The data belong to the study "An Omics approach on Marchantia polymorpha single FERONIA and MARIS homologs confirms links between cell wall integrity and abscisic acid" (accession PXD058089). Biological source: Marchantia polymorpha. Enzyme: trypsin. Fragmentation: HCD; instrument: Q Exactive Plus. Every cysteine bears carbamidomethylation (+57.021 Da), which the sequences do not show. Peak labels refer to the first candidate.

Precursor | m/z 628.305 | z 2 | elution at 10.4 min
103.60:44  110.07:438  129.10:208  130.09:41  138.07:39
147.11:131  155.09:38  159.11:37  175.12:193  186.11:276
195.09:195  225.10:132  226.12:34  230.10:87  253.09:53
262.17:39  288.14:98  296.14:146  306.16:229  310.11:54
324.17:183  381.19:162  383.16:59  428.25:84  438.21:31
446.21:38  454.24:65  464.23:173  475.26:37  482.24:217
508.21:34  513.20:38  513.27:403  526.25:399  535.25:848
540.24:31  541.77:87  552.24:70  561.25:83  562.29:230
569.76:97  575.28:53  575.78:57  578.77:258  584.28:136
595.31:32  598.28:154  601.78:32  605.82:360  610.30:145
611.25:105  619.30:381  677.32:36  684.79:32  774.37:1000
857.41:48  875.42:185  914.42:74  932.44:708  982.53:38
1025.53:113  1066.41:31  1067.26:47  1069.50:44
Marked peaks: 175.12 -> y1 +R, 475.26 -> y5, 562.29 -> y6 +S, 677.32 -> y7 +D, 774.37 -> y8 +P, 875.42 -> y9 +T, 438.21 -> y9^2, 932.44 -> y10 +G, 1069.50 -> y11 +H, 535.25 -> y11^2, 578.77 -> y12^2 +S, 324.17 -> b3 +VSH, 381.19 -> b4 +G, 482.24 -> b5 +T, 857.41 -> y9-H2O, 914.42 -> y10-H2O, 526.25 -> y11-H2O^2, 569.76 -> y12-H2O^2, 306.16 -> b3-H2O, 464.23 -> b5-H2O, 159.11 -> a2, 454.24 -> a5, 619.30 -> parent-H2O^2, 195.09 -> int. HG, 225.10 -> int. SH, 296.14 -> int. HGT, 383.16 -> int. SHGT, 110.07 -> Imm-H
Likeliest peptide: VSHGTPDSASAAR
Confidence in the match: very high
Modifications: none | Molecular formula: C50H82N18O20 | Theoretical neutral mass: 1254.5953 Da | Matched intensity: 66% | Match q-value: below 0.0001 | Neutral mass: 1254.595 Da